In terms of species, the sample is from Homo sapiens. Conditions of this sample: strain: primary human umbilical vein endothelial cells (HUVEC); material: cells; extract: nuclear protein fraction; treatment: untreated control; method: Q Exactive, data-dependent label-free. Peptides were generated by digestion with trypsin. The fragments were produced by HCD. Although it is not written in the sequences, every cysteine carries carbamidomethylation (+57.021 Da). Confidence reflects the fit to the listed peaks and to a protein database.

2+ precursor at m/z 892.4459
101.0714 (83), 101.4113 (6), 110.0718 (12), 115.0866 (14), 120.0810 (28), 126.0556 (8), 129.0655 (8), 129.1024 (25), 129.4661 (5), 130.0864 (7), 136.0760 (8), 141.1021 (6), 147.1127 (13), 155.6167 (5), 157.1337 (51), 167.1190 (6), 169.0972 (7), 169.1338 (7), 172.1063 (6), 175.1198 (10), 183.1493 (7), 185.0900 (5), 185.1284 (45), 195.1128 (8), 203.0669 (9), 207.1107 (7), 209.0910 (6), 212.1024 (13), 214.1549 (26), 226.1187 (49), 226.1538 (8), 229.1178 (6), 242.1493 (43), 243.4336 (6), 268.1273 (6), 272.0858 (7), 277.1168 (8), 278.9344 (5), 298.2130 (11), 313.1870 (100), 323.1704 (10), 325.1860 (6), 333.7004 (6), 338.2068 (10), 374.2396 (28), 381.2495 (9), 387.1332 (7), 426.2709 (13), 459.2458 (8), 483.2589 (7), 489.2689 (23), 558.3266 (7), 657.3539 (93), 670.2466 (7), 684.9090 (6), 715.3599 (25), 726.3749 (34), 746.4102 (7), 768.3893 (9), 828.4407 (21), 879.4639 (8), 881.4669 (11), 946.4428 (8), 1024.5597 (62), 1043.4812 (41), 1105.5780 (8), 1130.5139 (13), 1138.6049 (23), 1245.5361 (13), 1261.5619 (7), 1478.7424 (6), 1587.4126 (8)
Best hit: ALQLLDSPCEPADGGLK, 0.99
Theoretical neutral mass: 1782.8822 Da
Precursor error: -2.8 ppm
Share of listed intensity explained: 47%
Organism: Homo sapiens
Order not shown by the fragments: A1-L2, P8-E10, P11-A12, G14-L16
Fragment matches: 101.07 = immonium Q | 129.10 = y1-H2O | 130.09 = y1-NH3 | 147.11 = y1 | 157.13 = a2 | 167.12 = b2-H2O | 185.13 = b2 | 313.19 = b3 | 374.24 = y4 | 387.13 = internal PCE | 426.27 = b4 | 489.27 = y5 | 657.35 = y7 | 670.25 = internal PCEPAD | 768.39 = y8-H2O | 1043.48 = y10 | 1130.51 = y11 | 1245.54 = y12